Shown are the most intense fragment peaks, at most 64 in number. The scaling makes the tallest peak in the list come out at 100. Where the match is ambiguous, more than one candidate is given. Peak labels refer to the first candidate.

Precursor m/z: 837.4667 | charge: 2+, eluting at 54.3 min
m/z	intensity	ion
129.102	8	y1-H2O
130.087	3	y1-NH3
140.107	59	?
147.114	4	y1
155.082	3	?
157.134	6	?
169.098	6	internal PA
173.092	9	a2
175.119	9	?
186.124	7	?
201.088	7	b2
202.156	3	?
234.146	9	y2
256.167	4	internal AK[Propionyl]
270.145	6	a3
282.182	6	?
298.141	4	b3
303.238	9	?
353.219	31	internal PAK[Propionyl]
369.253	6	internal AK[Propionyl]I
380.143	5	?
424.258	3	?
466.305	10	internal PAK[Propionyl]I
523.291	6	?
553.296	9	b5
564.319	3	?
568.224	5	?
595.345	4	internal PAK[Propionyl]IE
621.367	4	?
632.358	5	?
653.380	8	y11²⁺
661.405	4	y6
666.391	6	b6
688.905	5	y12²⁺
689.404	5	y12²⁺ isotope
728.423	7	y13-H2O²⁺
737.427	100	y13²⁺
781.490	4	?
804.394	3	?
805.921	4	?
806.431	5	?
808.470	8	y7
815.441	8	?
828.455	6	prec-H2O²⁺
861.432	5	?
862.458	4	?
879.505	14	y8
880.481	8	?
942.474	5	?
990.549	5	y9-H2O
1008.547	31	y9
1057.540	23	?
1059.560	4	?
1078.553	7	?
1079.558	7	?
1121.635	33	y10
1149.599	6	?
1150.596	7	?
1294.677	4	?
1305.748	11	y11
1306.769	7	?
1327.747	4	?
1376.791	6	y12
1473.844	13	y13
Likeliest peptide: AEPAK[Propionyl]IEAFRASLSK
Confidence in the match: 0.90
Mass error: +2.4 ppm
Explained intensity: 61%
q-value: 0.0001
Source protein: Phosphoglycerate kinase 1 (PGK1, P00558)
Organism: Homo sapiens
Measured neutral mass: 1672.919 Da

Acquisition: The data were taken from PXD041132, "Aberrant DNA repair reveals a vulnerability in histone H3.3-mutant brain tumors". This one is from Homo sapiens. Sample conditions: strain: U2OS; material: cells (histone gel bands from total extract). Digestion was done with trypsin. The mass spectrometer used was Q Exactive HF, with HCD as the fragmentation method.